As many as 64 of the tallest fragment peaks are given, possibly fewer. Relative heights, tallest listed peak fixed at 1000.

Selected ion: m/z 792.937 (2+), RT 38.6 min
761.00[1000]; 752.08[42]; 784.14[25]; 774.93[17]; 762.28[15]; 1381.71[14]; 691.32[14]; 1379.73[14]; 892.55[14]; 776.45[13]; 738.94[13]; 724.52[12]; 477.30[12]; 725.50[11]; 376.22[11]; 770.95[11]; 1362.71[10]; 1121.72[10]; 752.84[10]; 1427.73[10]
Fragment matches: 784.14 p-H2O²⁺, 477.30 y(2), 376.22 y(1)
Plausible peptides:
* (+229.16)-SM(+15.99)TQSNTLTK(+229.16) | fairly high, 90%
PTMs: a TMT 6/10/11-plex tag on the N-terminus, oxidation on M2 and a TMT 6/10/11-plex tag on K10; Chemical formula: C60[13C]8H119N15[15N]2O23S; Theoretical neutral mass: 1583.8595 Da; Backbone bonds with an ion: 2 of 9; Protein match: Serine/threonine-protein kinase MRCK beta (Cdc42bpb, Q7TT50); Residues: 417-426; Species: Mus musculus; Neutral mass: 1583.859 Da; Order not shown by the fragments: S1-L8

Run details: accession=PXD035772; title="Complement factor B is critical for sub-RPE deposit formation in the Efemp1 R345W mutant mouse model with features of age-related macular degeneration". Sample origin: Mus musculus. Digestion enzyme: trypsin. Measured on Orbitrap Fusion Lumos (CID). Fragment masses are of low resolution, good to about 0.5 m/z.